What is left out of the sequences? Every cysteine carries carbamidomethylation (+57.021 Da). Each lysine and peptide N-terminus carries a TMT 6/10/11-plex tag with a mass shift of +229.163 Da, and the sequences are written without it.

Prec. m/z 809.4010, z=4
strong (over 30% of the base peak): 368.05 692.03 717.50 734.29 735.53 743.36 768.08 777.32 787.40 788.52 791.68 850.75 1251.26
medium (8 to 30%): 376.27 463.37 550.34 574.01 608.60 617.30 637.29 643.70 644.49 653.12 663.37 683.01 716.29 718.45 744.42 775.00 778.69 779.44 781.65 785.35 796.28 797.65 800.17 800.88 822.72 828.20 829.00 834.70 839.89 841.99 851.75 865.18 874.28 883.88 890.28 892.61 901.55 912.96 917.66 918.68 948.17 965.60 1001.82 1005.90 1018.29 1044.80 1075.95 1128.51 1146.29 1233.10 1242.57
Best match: ATIEVFQQSAETGSSSGSTASNMPSSSK (confident)
Mods: only the fixed ones
Monoisotopic mass: 3233.5764 Da
Mass error: -0.5 ppm
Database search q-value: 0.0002
Observed mass: 3233.575 Da
Interpreted peaks: y1 376.27 | y2 463.37 | y3 550.34 | y4 637.29 | y11(2+) 663.37 | y12(2+) 692.03 | y5-H2O 716.29 | y5 734.29 | b5 743.36 | b5 isotope 744.42 | y14(2+) 778.69 | y15(2+) 822.72 | b14(2+) 839.89 | y16(2+) 850.75 | b6 890.28 | y17(2+) 901.55 | y20(2+) 1044.80 | b21(2+) or b8-H2O 1128.51 | b23(2+) 1251.26

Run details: Taxon: Homo sapiens. Recorded for this sample: run type: fraction series; material: hiPSC-derived pancreatic endocrine cells and adult pancreatic islets (mixed in TMT pool); extract: basic pH reversed-phase peptide fraction. Digestion was done with trypsin. The measurements used Orbitrap Fusion as the mass spectrometer and CID for fragmentation. Low-resolution MS/MS; allow 0.5 m/z on fragment masses.